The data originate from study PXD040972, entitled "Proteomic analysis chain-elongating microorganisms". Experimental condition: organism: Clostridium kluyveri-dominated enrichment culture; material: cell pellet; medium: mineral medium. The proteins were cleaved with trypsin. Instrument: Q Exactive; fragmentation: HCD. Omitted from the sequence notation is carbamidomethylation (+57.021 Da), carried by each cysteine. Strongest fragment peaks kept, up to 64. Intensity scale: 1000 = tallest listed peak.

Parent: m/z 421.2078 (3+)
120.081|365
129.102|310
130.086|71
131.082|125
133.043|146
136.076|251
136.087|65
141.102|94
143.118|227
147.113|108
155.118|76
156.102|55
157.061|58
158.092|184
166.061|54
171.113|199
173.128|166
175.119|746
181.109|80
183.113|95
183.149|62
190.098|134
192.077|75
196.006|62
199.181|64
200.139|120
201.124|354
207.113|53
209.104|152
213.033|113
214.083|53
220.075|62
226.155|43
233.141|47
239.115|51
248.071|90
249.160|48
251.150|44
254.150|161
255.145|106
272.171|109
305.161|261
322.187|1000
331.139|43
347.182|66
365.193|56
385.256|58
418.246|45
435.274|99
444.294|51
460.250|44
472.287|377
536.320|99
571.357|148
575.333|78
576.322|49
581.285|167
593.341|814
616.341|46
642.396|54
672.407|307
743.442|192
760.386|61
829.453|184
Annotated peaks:
  120.081 immonium F
  133.043 immonium C(cam)
  158.092 y_1-NH3
  175.119 y_1
  200.139 a_2
  305.161 y_2-NH3
  322.187 y_2
  347.182 b_3-H2O
  365.193 b_3
  581.285 y_4
Putative peptide: NIHTTNCVFR
ID confidence: strong, 90%
Next best: none close
Mass error: -1.4 ppm